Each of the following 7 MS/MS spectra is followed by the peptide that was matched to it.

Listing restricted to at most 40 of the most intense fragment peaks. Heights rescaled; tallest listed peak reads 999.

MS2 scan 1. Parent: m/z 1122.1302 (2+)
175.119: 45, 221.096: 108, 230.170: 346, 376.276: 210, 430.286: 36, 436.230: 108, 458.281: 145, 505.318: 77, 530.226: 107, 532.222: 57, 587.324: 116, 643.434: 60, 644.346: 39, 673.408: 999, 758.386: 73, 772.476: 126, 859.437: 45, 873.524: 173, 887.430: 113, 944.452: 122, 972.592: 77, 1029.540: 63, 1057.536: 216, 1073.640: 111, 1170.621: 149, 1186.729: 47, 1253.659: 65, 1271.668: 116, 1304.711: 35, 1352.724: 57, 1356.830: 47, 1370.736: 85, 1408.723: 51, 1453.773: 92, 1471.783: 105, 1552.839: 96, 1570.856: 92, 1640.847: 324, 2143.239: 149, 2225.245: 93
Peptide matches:
- [+229.1629]-K[+100.0160]EGNEGLLTVTVPAEK[+229.1629] (0.90)
Formula: C93[13C]8H169N21[15N]2O33
Source protein: Trigger factor (tig, P66934)
Annotation:
673.408,y(4)
230.170,tag ion
1057.536,b(7)
376.276,y(1)
873.524,y(6)
1170.621,b(8)
458.281,b(1)
772.476,y(5)
944.452,b(6)
1271.668,b(9)
587.324,b(2)
887.430,b(5)
1073.640,y(8)
1471.783,b(11)
1552.839,b(12)-H2O
1453.773,b(11)-H2O
1570.856,b(12)
1370.736,b(10)
972.592,y(7)
505.318,y(2)
758.386,b(4)
1253.659,b(9)-H2O
1029.540,a(7)
1352.724,b(10)-H2O
1356.830,y(11)
1186.729,y(9)
859.437,a(5)
644.346,b(3)
430.286,a(1)

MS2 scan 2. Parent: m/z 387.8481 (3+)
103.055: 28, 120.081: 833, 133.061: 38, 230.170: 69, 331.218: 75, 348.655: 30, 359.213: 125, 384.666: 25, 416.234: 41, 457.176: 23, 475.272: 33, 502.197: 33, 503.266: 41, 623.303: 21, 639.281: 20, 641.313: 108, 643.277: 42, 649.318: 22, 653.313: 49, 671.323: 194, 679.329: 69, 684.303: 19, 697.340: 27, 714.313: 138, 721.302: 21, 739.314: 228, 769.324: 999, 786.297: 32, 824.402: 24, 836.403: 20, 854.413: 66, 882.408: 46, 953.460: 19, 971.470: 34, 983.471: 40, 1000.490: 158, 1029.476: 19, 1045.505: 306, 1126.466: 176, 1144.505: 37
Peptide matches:
- [+229.1629]-EGSIDLFN plus a calcium ion in place of two protons (+37.947 Da), site not determined (0.90)
Source protein: Large ribosomal subunit protein uL23 (rplW, Q99S23)
Annotation:
769.324,b(5)
120.081,F immonium
359.213,b(1)
331.218,a(1)
230.170,tag ion
854.413,a(6)
882.408,b(6)
503.266,b(3)
416.234,b(2)
133.061,y(1)
475.272,a(3)
786.297,y(7)-NH3
1029.476,b(7)

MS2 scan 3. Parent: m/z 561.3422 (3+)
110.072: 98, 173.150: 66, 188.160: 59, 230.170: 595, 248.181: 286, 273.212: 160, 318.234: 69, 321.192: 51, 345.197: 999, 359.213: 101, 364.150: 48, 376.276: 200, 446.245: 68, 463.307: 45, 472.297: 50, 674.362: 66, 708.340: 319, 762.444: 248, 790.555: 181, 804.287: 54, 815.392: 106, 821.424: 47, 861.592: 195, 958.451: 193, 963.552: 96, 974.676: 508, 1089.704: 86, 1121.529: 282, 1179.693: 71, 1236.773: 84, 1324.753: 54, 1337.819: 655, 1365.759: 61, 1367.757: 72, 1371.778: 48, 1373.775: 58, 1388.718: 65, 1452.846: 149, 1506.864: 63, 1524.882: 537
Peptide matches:
- [+229.1629]-N[+0.9840]TFDIAGK[+229.1629]K[+229.1629] (0.99)
Formula: C68[13C]12H131N14[15N]3O21
Source protein: Small ribosomal subunit protein uS4 (rpsD, P66562)
Annotation:
345.197,b(1)
1337.819,y(8)
230.170,tag ion
974.676,y(5)
708.340,b(4)
376.276,y(1)
861.592,y(4)
790.555,y(3)
1089.704,y(6)
1236.773,y(7)
446.245,b(2)
364.150,int. TFD
821.424,b(5)

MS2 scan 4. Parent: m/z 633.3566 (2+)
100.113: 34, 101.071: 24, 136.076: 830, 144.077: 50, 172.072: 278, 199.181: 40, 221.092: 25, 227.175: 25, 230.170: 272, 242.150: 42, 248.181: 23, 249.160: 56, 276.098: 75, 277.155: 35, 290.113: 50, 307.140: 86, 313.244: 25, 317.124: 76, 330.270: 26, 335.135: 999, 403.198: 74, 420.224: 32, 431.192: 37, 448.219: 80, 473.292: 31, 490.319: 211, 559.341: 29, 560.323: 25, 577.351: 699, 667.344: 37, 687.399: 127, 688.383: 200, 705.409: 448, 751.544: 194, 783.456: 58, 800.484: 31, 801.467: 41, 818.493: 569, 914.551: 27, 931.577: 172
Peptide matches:
- NGYILQSNK[+229.1629] (0.99)
Formula: C53[13C]4H93N14[15N]O17
Annotation:
335.135,b(3)
136.076,Y immonium
577.351,y(3)
818.493,y(5)
705.409,y(4)
172.072,b(2)
230.170,tag ion
490.319,y(2)
688.383,y(4)-NH3
931.577,y(6)
687.399,y(4)-H2O
307.140,a(3)
448.219,b(4)
317.124,b(3)-H2O
249.160,int. YI-CO
144.077,a(2)
242.150,int. LQ
801.467,y(5)-NH3
199.181,int. IL-CO
431.192,b(4)-NH3
277.155,int. YI
420.224,a(4)
800.484,y(5)-H2O
473.292,y(2)-NH3
559.341,y(3)-H2O
914.551,y(6)-NH3
227.175,int. IL
221.092,int. GY
560.323,y(3)-NH3
101.071,Q immonium

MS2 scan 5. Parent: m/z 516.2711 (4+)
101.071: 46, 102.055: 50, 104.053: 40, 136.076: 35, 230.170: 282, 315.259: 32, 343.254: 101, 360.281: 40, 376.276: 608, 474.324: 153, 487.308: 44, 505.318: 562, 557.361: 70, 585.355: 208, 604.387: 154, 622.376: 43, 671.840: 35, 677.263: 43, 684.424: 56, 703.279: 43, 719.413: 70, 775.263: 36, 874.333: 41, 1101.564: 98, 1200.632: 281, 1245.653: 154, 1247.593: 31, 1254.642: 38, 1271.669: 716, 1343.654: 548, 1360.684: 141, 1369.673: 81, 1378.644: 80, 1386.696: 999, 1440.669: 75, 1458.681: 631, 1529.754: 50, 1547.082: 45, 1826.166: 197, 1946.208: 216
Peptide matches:
- [+229.1629]-LNQVMLYVDDVEK[+229.1629] with a calcium ion in place of two protons (+37.947 Da) (unlocalised) (0.90)
Annotation:
1458.681,b(10)
376.276,y(1)
505.318,y(2)
1343.654,b(9)
230.170,tag ion
585.355,b(3)
604.387,y(3)
343.254,b(1)
1378.644,y(9)
1440.669,b(10)-H2O
557.361,a(3)
719.413,y(4)
684.424,b(4)
102.055,E immonium
101.071,Q immonium
487.308,y(2)-H2O
104.053,M immonium
136.076,Y immonium
315.259,a(1)
1247.593,y(8)

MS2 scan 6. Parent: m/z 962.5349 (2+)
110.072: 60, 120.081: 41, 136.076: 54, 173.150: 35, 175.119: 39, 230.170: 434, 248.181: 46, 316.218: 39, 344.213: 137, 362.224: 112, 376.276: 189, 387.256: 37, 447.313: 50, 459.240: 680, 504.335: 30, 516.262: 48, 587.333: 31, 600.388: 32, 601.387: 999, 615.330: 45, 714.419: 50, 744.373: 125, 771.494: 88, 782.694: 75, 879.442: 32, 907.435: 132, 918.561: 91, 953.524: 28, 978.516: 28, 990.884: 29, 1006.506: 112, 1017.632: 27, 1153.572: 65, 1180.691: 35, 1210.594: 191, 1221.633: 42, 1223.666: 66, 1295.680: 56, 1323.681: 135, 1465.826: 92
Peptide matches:
- [+229.1629]-NN[+0.9840]GVEYVFGIPGAK[+229.1629] (0.99)
Formula: C83[13C]8H140N18[15N]2O25
Annotation:
601.387,y(4)
459.240,b(2)
230.170,tag ion
1210.594,b(9)
376.276,y(1)
344.213,b(1)
1323.681,b(10)
907.435,b(6)
744.373,b(5)
1006.506,b(7)
1465.826,y(12)
918.561,y(7)
771.494,y(6)
1153.572,b(8)
1295.680,a(10)
136.076,Y immonium
447.313,y(2)
516.262,b(3)
615.330,b(4)
120.081,F immonium
316.218,a(1)
1180.691,y(9)
879.442,a(6)
587.333,a(4)
504.335,y(3)
953.524,p-H2O++
978.516,a(7)
1017.632,y(8)

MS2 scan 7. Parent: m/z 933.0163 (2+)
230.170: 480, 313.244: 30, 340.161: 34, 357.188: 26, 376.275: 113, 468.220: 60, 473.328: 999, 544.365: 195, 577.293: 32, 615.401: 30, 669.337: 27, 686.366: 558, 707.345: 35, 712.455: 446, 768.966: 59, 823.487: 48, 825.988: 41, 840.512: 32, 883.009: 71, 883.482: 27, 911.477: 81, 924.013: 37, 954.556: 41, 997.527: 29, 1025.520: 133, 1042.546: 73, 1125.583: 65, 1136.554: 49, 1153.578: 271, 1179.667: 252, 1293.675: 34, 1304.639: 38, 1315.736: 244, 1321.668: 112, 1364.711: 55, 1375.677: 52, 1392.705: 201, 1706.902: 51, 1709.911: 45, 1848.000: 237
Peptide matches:
- [+229.1629]-NNK[+100.0160]PQNQPAAPK[+229.1629] (0.85)
Formula: C75[13C]8H135N21[15N]2O25
Source protein: Translation initiation factor IF-2 (infB, P65133)
Annotation:
473.328,y(2)
686.366,b(3)
230.170,tag ion
712.455,y(5)
1153.578,b(7)
1179.667,y(9)
1392.705,b(10)
544.365,y(3)
1025.520,b(6)
376.275,y(1)
1321.668,b(9)
911.477,b(5)
1125.583,a(7)
468.220,int. PQNQ
1364.711,a(10)
1375.677,b(10)-NH3
1136.554,b(7)-NH3
823.487,y(6)-NH3
954.556,y(7)
1304.639,b(9)-NH3
924.013,p-H2O++
340.161,int. PQN
1293.675,a(9)
577.293,b(7)++
840.512,y(6)
615.401,y(4)
997.527,a(6)
669.337,b(3)-NH3
883.482,a(5)

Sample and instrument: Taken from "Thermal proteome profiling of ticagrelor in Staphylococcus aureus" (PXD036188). The sample comes from Staphylococcus aureus. Proteins were subjected to digestion with trypsin. Measured on Q Exactive.